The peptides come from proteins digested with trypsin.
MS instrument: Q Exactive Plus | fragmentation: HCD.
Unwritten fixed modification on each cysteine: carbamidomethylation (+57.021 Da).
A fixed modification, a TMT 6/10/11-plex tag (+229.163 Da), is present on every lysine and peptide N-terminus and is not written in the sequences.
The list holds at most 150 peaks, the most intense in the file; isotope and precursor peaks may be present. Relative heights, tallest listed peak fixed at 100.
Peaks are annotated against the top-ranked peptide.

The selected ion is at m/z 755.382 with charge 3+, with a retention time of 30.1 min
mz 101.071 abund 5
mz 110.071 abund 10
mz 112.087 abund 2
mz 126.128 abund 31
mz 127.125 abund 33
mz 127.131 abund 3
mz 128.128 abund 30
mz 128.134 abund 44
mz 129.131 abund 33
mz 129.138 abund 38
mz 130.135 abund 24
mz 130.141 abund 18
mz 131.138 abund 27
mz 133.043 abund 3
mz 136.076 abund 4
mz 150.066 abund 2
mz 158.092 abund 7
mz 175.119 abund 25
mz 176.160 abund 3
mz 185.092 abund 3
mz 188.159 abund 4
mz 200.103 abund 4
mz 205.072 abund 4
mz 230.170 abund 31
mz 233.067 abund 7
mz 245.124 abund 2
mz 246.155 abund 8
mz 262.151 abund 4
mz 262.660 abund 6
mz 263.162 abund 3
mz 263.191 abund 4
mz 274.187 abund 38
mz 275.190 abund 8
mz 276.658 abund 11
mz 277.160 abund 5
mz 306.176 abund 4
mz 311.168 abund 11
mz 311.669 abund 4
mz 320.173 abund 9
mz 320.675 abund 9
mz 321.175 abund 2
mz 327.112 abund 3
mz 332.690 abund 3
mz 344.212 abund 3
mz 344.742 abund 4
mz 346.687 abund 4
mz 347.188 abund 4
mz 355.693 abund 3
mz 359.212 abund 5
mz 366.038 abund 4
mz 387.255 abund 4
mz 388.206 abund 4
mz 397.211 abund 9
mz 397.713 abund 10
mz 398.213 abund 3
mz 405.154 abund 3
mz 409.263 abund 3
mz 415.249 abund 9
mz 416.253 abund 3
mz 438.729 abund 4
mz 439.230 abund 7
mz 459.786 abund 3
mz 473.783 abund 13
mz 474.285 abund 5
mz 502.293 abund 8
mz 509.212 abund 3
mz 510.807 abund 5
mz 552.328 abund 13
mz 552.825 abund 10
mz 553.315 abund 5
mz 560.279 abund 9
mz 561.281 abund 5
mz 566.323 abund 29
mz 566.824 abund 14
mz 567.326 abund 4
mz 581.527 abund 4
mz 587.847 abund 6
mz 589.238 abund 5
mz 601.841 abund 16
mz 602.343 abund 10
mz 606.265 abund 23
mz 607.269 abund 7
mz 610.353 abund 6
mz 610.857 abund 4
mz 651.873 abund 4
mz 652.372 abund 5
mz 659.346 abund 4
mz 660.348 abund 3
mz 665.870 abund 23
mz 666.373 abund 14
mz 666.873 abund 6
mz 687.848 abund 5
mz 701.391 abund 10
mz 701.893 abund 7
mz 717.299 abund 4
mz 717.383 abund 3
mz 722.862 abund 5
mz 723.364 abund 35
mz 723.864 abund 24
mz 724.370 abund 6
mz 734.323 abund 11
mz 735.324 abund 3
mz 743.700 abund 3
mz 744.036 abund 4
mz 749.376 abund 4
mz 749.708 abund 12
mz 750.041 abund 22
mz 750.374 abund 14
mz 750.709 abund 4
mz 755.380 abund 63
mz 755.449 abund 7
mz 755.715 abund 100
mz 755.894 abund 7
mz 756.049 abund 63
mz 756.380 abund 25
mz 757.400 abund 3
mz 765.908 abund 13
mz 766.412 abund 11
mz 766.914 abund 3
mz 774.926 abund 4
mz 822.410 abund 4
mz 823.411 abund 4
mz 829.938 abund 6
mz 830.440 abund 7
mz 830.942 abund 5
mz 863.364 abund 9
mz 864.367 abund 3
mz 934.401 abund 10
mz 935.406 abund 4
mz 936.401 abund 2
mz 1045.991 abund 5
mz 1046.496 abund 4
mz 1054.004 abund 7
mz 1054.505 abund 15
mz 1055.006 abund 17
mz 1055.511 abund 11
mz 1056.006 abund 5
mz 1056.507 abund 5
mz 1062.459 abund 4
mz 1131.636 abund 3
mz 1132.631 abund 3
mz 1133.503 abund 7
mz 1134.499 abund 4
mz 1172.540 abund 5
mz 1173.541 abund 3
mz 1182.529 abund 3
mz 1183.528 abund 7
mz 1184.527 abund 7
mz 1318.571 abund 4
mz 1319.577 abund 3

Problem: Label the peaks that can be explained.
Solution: 755.715 parent³⁺ M+1, 756.049 parent³⁺ M+2, 755.380 parent³⁺, 128.134 reporter, 129.138 reporter, 129.131 reporter, 127.125 reporter, 126.128 reporter, 230.170 whole tag, 128.128 reporter, 566.323 b6²⁺, 131.138 reporter, 756.380 parent³⁺ M+3, 175.119 y1, 130.135 reporter, 606.265 y5, 665.870 b8²⁺, 750.041 parent-NH3³⁺ M+1, 130.141 reporter, 601.841 b7²⁺, 666.373 b8²⁺ M+1, 750.374 parent-NH3³⁺ M+2, 566.824 b6²⁺ M+1, 765.908 b10²⁺, 473.783 b4²⁺, 749.708 parent-NH3³⁺, 734.323 y6, 766.412 b10²⁺ M+1, 934.401 y8, 602.343 b7²⁺ M+1, 701.391 b9²⁺, 863.364 y7, 502.293 b5²⁺, 830.440 b11²⁺ M+1, 607.269 y5 M+1, 1133.503 y10, 158.092 y1-NH3, 701.893 b9²⁺ M+1, 666.873 b8²⁺ M+2, 829.938 b11²⁺, 359.212 b1, 101.071 immonium Q, 589.238 y5-NH3, 830.942 b11²⁺ M+2, 474.285 b4²⁺ M+1, 935.406 y8 M+1, 1062.459 y9, 750.709 parent-NH3³⁺ M+3, 717.299 y6-NH3, 262.151 y2, 749.376 parent-H2O³⁺, 1318.571 y12, 1134.499 y10 M+1, 567.326 b6²⁺ M+2, 1319.577 y12 M+1, 757.400 b10-NH3²⁺, 1131.636 b6, 735.324 y6 M+1, 766.914 b10²⁺ M+2, 509.212 y4, 127.131 reporter, 864.367 y7 M+1, 405.154 y3-NH3, 409.263 b3²⁺, 133.043 immonium C(cam), 1132.631 b6 M+1, 112.087 immonium R-NH3, 245.124 y2-NH3, 936.401 y8 M+2

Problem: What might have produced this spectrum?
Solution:
1) EKTEGQAQAEQPSCSR: 0.99

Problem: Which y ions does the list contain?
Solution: y1, y2, y4, y5, y6, y7, y8, y9, y10 and y12.

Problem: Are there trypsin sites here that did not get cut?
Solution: 1; cleavage was missed after K2.

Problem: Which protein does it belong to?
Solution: RNA-binding motif protein, X-linked 2 (Rbmx2, Q8R0F5), residues 173 to 188.

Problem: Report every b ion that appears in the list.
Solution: b1, b3, b4, b5, b6, b7, b8, b9, b10 and b11.